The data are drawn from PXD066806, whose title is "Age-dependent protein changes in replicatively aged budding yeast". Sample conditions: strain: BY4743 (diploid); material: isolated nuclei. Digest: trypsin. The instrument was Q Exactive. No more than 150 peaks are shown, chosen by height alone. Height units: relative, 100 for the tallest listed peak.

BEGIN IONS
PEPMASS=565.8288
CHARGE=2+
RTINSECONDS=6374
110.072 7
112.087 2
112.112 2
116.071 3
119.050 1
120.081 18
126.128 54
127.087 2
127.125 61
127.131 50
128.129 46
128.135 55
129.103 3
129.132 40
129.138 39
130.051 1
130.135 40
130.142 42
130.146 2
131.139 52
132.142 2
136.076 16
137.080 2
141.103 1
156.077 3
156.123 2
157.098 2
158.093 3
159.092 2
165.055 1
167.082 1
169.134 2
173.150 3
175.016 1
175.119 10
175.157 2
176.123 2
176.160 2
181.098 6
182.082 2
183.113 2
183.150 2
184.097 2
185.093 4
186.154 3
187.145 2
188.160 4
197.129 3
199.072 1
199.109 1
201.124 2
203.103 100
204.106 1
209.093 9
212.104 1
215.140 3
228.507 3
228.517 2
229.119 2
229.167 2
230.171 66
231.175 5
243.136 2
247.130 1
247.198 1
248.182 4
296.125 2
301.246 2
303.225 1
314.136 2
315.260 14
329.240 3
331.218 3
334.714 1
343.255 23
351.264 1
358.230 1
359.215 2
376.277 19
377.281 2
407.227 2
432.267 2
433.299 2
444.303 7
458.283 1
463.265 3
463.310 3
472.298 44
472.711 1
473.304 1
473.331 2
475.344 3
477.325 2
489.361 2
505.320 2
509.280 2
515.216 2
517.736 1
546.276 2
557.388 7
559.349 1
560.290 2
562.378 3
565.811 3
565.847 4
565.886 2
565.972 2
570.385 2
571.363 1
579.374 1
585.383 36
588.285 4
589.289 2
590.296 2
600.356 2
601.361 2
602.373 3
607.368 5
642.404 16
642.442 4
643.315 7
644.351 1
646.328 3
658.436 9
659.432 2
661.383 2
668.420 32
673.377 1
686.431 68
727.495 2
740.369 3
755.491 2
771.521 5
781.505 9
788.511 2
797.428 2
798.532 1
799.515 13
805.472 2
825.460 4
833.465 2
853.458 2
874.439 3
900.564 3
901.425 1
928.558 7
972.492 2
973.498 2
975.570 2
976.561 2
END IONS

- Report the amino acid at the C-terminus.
  Serine (S).

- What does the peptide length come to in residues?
  It has 8 residues.

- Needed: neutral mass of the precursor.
  Take the m/z, subtract 1.00728, multiply what remains by 2, and you get 1129.643 Da.

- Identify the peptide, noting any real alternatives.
  (tmt)-IELTIEPS (prob. 95%)

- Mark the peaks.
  [(203.103, "y(2)"), (686.431, "b(4)"), (230.171, "whole tag"), (127.125, "reporter ion"), (128.135, "reporter ion"), (126.128, "reporter ion"), (131.139, "reporter ion"), (127.131, "reporter ion"), (128.129, "reporter ion"), (472.298, "b(2)"), (130.142, "reporter ion"), (129.132, "reporter ion"), (130.135, "reporter ion"), (129.138, "reporter ion"), (585.383, "b(3)"), (668.420, "b(4)-H2O"), (343.255, "b(1)"), (315.260, "a(1)"), (799.515, "b(5)"), (658.436, "a(4)"), (781.505, "b(5)-H2O"), (928.558, "b(6)"), (444.303, "a(2)"), (557.388, "a(3)"), (231.175, "whole tag iso1"), (771.521, "a(5)"), (185.093, "y(2)-H2O"), (215.140, "internal-LT"), (900.564, "a(6)"), (197.129, "internal-LT-H2O"), (130.146, "reporter ion"), (243.136, "internal-EL"), (132.142, "reporter ion iso1"), (314.136, "y(3)-H2O"), (187.145, "internal-LT-CO"), (546.276, "y(5)"), (473.304, "b(2) iso1"), (204.106, "y(2) iso1")]

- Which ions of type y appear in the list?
  y2 and y5.

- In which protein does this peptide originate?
  rRNA biogenesis protein RRP5 (RRP5, Q05022), residues 236 to 243.